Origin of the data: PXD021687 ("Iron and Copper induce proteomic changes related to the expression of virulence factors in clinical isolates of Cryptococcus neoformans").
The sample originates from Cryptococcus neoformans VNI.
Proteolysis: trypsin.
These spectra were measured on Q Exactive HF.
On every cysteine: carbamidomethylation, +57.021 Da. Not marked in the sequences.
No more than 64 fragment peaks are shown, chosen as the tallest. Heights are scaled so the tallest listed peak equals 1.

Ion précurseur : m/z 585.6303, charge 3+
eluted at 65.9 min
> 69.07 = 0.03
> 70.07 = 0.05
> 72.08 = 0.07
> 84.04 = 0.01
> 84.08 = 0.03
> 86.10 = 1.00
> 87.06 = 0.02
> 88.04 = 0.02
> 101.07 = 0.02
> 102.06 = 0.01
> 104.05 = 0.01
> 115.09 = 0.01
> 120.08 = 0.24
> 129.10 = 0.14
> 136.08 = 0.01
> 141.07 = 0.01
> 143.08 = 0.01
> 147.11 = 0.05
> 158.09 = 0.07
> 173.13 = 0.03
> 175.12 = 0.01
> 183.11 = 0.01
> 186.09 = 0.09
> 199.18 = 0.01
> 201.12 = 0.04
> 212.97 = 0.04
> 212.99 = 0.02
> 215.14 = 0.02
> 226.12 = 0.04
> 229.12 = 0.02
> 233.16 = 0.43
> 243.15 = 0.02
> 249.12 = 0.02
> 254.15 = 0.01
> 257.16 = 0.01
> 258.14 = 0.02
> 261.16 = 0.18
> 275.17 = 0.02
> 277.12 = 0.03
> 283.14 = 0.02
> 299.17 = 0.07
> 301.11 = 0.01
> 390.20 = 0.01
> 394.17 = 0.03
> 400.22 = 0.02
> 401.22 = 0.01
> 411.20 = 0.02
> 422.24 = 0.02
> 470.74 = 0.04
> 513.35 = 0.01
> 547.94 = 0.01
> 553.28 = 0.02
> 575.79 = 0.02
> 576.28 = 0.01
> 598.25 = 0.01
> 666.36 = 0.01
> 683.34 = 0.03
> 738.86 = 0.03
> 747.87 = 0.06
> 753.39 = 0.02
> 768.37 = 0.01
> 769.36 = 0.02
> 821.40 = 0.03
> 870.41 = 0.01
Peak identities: immonium P 70.07, immonium E-18 84.04, immonium K-17 84.08, immonium L/I 86.10, immonium N 87.06, immonium Q 101.07, immonium E 102.06, immonium M 104.05, immonium F 120.08, y1-18 129.10, y1 147.11, int(SI-28) 173.13, int(SI-18) 183.11, int(SI) 201.12, a2 233.16, int(FE-28) 249.12, y2-18 257.16, y2-17 258.14, b2 261.16, y2 275.17, int(FE) 277.12, b3 390.20, y3 422.24, y14^3 547.94, y4 553.28, y5 666.36, y12^2 683.34, y13-18^2 738.86, y13^2 747.87, y6 753.39, y14^2 821.40
Possible sequences: {"IFEGN(deam)KPTNSIMFQK": "low", "IFEGNKPTN(deam)SIMFQK": "low"}